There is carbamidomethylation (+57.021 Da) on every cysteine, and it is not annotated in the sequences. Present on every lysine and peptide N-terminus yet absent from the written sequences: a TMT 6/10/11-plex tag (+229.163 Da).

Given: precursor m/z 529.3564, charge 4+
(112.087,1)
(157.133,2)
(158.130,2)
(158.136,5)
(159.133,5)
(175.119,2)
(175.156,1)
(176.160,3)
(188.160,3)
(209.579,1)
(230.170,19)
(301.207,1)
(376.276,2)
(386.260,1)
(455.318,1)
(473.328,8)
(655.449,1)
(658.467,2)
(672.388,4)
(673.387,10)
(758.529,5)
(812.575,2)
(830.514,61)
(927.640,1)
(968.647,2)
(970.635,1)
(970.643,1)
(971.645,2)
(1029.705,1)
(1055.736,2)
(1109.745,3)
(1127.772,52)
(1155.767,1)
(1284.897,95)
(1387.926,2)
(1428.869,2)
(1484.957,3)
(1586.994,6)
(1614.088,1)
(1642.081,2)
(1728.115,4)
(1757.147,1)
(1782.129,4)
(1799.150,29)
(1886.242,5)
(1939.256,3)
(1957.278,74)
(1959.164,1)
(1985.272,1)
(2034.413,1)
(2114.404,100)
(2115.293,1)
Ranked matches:
1. AKGDPKKPK (0.99)
Modified residues: only the fixed ones
Formula: C83[13C]20H177N18[15N]5O22
Monoisotopic mass: 2113.3961 Da
Precursor mass error: +0.2 ppm
Share of listed intensity explained: 54%
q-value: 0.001
Measured neutral mass: 2113.396 Da
Residues whose order the peaks leave open: G3-D4, P5-K7
Peak labels:
ion	m/z
prec	2114.40
y5	1284.90
b4	830.51
tag ion	230.17
y2	473.33
y3-18	812.58
y1	376.28
b7	1642.08
b2	658.47
y2-18	455.32
a7	1614.09
b1	301.21

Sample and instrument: The sample material stems from Homo sapiens. Sample conditions: strain: SPC2 induced pluripotent stem cell line; material: iPSC-derived alveolar epithelial type 2 cells; time: day 113 of differentiation; medium: CK+DCI medium, 3D Matrigel alveolospheres. The peptides come from proteins digested with trypsin. Data acquired on Q Exactive HF-X. Processing: isotope clusters collapsed and converted to charge 1; other peaks left as measured.